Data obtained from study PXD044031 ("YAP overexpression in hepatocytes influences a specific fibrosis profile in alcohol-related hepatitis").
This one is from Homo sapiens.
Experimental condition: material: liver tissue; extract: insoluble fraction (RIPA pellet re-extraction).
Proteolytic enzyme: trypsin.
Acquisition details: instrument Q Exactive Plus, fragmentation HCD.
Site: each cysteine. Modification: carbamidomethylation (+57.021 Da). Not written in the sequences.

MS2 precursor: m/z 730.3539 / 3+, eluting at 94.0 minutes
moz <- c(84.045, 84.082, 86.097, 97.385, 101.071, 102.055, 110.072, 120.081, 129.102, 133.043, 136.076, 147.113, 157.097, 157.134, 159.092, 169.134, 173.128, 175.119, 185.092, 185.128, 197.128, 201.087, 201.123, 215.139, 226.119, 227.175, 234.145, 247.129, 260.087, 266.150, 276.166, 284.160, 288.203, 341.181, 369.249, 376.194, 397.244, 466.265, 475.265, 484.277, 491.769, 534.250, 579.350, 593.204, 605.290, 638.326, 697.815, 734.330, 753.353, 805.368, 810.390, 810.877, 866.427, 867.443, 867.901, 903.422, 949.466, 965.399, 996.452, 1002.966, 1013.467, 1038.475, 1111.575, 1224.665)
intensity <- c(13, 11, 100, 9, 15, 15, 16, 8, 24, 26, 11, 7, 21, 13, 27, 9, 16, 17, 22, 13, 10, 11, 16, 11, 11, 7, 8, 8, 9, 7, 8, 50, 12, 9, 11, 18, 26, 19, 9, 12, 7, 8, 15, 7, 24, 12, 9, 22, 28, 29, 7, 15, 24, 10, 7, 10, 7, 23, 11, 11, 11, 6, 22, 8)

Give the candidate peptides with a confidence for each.
- LAEQLRAEAELCAEAEETR (confidence 99%)

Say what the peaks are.
175.119 → y1
276.166 → y2
534.250 → y4
605.290 → y5
734.330 → y6
805.368 → y7
965.399 → y8
1002.966 → y17^2+
185.128 → b2
491.769 → b9^2+
1111.575 → b10
1224.665 → b11
157.134 → a2
84.045 → E-H2O immonium
86.097 → L/I immonium
101.071 → Q immonium
102.055 → E immonium
133.043 → C(cam) immonium

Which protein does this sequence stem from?
Myosin-14 (MYH14, Q7Z406), residues 909 to 927.

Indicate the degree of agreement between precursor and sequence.
The calculated value is m/z 730.3549, and the resulting error is -1.4 ppm.